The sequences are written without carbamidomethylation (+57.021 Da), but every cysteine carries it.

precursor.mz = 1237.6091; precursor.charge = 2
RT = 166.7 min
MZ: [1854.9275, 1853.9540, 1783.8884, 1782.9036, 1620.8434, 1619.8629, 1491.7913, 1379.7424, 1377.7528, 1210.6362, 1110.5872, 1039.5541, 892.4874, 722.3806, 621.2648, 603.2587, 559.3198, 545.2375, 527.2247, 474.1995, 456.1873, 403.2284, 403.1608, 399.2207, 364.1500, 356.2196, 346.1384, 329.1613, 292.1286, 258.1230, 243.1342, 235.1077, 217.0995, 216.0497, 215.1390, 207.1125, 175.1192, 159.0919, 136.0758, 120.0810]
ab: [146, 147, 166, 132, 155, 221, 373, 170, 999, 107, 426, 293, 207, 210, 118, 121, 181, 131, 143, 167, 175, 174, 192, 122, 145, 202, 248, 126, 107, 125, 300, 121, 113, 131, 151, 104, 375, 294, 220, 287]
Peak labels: immonium F 120.0810, immonium Y 136.0758, immonium W 159.0919, y1 175.1192, a2 207.1125, b2-18 217.0995, b2 235.1077, WA internal 258.1230, YQ internal 292.1286, WAA internal 329.1613, b3-18 346.1384, b3 364.1500, SEW internal 403.1608, y3 403.2284, SEWA internal 474.1995, y5 559.3198, b5-18 603.2587, b5 621.2648, y6 722.3806, y8 892.4874, y9 1039.5541, y10 1110.5872, y13 1377.7528, y14 1491.7913, y15 1619.8629, y16 1782.9036, y17 1853.9540
Top candidate: FSEWAAYQNPAVAFGIYGVVER
Assignment confidence: 0.99
Also possible: none close
Elemental formula: C117H164N28O32
Monoisotopic mass: 2473.2066 Da
Mass error: -1.2 ppm
Bonds covered: 14 of 21
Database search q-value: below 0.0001
Protein: PTS system glucose-specific EIICB component (ptsG, B4F2E0)
Protein positions: 182-203
Precursor neutral mass: 2473.204 Da
Order not shown by the fragments: F1-S2, W4-A5, P10-V12, G15-I16, G18-V19, V20-E21

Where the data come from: Species in the dataset: Candida albicans and Proteus mirabilis HI4320. Proteolysis: trypsin. These spectra were measured on Q Exactive HF.